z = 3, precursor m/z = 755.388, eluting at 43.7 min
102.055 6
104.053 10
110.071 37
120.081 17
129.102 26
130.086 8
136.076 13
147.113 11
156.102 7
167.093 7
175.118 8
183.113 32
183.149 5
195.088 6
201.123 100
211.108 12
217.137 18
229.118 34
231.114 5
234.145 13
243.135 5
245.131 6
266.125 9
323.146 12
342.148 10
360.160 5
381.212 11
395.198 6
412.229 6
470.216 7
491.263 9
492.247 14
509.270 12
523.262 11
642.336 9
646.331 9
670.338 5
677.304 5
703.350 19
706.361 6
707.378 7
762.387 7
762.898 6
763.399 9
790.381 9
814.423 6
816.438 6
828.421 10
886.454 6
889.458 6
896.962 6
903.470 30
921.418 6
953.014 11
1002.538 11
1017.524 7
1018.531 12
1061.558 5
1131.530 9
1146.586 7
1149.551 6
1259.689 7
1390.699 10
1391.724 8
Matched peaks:
147.113: y(1) +K
234.145: y(2) +S
381.212: y(3) +F
509.270: y(4) +Q
646.331: y(5) +H
703.350: y(6) +G
816.438: y(7) +L
903.470: y(8) +S
1002.538: y(9) +V
953.014: y(16)++
1018.531: y(17)++ +M
229.118: b(2) +EV
360.160: b(3) +M
1149.551: b(9)
129.102: y(1)-H2O
130.086: y(1)-NH3
491.263: y(4)-H2O
492.247: y(4)-NH3
886.454: y(8)-NH3
211.108: b(2)-H2O
342.148: b(3)-H2O
1131.530: b(9)-H2O
102.055: a(1)
201.123: a(2)
167.093: internal GH-CO
195.088: internal GH
217.137: internal ML-CO
243.135: internal LE
245.131: internal ML
266.125: internal HQ
323.146: internal GHQ
470.216: internal GHQF
104.053: immonium M
110.071: immonium H
120.081: immonium F
136.076: immonium Y
Top hit: EVMLENYRNLVSLGHQFSK (confidence 0.99)
Modified residues: none
Elemental formula: C100H158N28O30S
Calculated monoisotopic mass: 2263.1419 Da
Backbone bonds with an ion: 12 of 18
Precursor neutral mass: 2263.142 Da

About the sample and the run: The sample: run type: standard. Fragmentation | HCD. The sample consists of synthetic peptides.